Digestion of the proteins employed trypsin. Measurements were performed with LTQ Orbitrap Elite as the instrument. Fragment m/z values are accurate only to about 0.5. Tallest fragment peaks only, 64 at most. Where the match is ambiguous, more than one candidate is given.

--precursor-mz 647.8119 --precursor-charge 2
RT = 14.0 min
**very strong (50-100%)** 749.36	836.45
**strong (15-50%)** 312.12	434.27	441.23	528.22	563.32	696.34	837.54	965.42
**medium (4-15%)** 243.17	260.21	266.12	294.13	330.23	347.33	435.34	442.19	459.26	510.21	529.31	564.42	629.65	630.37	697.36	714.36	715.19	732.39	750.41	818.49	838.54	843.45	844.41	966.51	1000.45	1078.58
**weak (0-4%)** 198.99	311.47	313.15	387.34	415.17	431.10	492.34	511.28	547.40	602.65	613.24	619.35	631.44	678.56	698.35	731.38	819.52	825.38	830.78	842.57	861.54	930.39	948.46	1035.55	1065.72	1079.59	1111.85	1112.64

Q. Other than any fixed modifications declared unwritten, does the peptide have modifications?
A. No modification to report.

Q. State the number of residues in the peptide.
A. Its length is 11 residues.

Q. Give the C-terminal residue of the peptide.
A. K, lysine.

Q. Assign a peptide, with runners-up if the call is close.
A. ESLESWESSLK (0.99)

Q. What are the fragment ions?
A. 198.99 b2-H2O, 243.17 y2-NH3, 260.21 y2, 312.12 b3-H2O, 347.33 y3, 434.27 y4, 435.34 y4 13C, 441.23 b4-H2O, 459.26 b4, 528.22 b5-H2O, 529.31 b5-H2O 13C, 563.32 y5, 564.42 y5 13C, 714.36 b6-H2O, 731.38 y6-H2O, 749.36 y6, 750.41 y6 13C, 818.49 y7-H2O, 819.52 y7-H2O 13C, 836.45 y7, 837.54 y7 13C, 843.45 b7-H2O, 844.41 b7-H2O 13C, 930.39 b8-H2O, 965.42 y8, 966.51 y8 13C, 1035.55 b9, 1078.58 y9, 1079.59 y9 13C

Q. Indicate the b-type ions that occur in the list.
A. b4 and b9.

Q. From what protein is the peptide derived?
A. Caprin-2 (Caprin2, A0A0S1LIA8), residues 334 to 344.

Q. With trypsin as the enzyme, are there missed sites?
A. No.

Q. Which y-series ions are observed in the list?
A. y2, y3, y4, y5, y6, y7, y8 and y9.